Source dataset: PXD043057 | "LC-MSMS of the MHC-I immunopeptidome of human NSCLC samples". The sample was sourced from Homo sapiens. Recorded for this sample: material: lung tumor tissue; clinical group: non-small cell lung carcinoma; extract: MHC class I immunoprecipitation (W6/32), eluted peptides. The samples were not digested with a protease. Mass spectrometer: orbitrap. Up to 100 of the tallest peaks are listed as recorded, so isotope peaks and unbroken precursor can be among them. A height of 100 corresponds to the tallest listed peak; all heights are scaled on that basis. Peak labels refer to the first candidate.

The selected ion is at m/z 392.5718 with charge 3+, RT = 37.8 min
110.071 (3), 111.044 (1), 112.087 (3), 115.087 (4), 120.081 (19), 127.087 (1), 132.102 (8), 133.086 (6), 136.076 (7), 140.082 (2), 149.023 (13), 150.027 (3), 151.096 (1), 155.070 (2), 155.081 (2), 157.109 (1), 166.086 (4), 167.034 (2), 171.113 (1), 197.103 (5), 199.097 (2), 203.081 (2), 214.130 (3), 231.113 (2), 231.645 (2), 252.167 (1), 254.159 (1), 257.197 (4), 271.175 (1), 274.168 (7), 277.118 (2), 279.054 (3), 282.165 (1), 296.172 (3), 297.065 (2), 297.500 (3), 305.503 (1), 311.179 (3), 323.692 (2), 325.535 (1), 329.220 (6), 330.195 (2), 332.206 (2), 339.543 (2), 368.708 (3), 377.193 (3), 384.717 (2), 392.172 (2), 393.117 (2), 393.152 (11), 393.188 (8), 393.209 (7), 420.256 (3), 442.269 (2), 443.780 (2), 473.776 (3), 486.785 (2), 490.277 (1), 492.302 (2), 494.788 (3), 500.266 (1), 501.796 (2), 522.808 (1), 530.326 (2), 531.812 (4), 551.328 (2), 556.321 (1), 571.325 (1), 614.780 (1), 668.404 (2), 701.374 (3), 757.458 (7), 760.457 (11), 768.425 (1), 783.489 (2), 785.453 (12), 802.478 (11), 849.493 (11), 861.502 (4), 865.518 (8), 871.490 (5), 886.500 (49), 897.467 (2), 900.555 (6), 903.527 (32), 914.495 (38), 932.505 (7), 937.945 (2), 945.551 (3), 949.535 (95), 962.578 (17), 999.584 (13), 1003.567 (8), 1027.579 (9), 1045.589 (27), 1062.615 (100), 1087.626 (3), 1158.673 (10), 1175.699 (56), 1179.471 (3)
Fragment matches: [(132.102, "y1 +L"), (530.326, "y4 +REL"), (962.578, "y7 +YLR"), (214.130, "b2 +GR"), (377.193, "b3 +Y"), (490.277, "b4 +L"), (323.692, "b5++ +R"), (802.478, "b6 +R"), (522.808, "b8++ +EL"), (945.551, "y7-NH3"), (551.328, "y8-NH3++"), (197.103, "b2-NH3"), (785.453, "b6-NH3"), (914.495, "b7-NH3"), (1027.579, "b8-NH3"), (1175.699, "prec"), (112.087, "imm R-NH3"), (136.076, "imm Y")]
Proposed peptide: GRYLRRELL
Confidence: 99%
Molecular formula: C52H90N18O13 | Mass error: +0.1 ppm | Bond coverage: 6 of 8 | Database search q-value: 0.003 | From protein: Inositol hexakisphosphate kinase 2 (IP6K2, Q9UHH9) | Organism: Homo sapiens | Order not fixed by the main ion series: G1-R2, E7-L8